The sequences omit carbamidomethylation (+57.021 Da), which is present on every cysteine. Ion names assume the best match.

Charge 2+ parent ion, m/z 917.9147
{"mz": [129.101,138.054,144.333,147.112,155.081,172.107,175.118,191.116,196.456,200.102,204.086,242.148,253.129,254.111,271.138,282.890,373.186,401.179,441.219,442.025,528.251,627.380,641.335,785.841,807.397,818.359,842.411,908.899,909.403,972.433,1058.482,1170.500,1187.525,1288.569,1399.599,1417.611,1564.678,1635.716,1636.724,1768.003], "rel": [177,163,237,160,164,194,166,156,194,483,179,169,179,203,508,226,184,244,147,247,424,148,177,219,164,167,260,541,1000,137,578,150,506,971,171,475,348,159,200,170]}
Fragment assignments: [(172.107, "a2"), (175.118, "y1"), (200.102, "b2"), (253.129, "b3-H2O"), (254.111, "b3-NH3"), (271.138, "b3"), (401.179, "b4-NH3"), (441.219, "y3"), (528.251, "y4"), (641.335, "y5"), (818.359, "y14(2+)"), (842.411, "y7"), (908.899, "precursor-H2O(2+)"), (909.403, "precursor-NH3(2+)"), (1058.482, "y9"), (1170.500, "y10-NH3"), (1187.525, "y10"), (1288.569, "y11"), (1399.599, "y12-H2O"), (1417.611, "y12"), (1564.678, "y13"), (1635.716, "y14"), (1636.724, "y14 13C")]
Possible sequences:
1) QAAFETESENSLSHER: 0.99
Theoretical neutral mass: 1833.8129 Da
Precursor mass error: +1.0 ppm
Matched intensity: 73%
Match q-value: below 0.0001
Protein match: Engulfment and cell motility 3 (ELMO3, A0A671UVL0)
Residues: 317-332
Measured neutral mass: 1833.815 Da

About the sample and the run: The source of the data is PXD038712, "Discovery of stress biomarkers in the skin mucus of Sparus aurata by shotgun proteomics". This one is from Sparus aurata. Recorded for this sample: material: skin mucus; treatment: hypoxia. Cleaved with trypsin. These spectra were measured on Q Exactive.